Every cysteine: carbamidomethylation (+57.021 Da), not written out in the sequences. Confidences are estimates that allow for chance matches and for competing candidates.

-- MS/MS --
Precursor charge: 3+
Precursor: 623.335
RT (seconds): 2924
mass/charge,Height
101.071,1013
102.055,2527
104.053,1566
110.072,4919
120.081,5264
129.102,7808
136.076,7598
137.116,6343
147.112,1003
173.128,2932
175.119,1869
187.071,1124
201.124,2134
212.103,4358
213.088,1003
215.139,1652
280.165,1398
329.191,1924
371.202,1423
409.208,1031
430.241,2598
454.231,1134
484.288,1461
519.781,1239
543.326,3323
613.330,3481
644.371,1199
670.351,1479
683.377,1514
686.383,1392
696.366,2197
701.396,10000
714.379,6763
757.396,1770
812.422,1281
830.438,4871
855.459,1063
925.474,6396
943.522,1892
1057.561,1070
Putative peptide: RVDIETPNLEGTLTGPR
Estimated probability: 0.99
Monoisotopic mass: 1866.9799 Da
Explained intensity: 61%
Bonds covered: 13 of 16
Source protein: Neuroblast differentiation-associated protein AHNAK (AHNAK, Q09666)
Protein positions: 540-556
Protein's organism: Homo sapiens
Neutral mass: 1866.983 Da
Residues whose order the peaks leave open: R1-D3, G15-P16
Peak labels:
immonium E 102.06
b2-NH3++ 120.08
y1+ 175.12
internal EG 187.07
internal PN 212.10
internal TL 215.14
y3+ 329.19
b3+ 371.20
y4+ 430.24
b8-H2O++ 454.23
b4+ 484.29
b9++ 519.78
y5+ 543.33
b5+ 613.33
y6+ 644.37
a6+ 686.38
b6-H2O+ 696.37
y7+ 701.40
b6+ 714.38
y8-H2O+ 812.42
y8+ 830.44
b8+ 925.47
y9+ 943.52
y10+ 1057.56

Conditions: Species of origin: Homo sapiens. How were the ions fragmented? By HCD.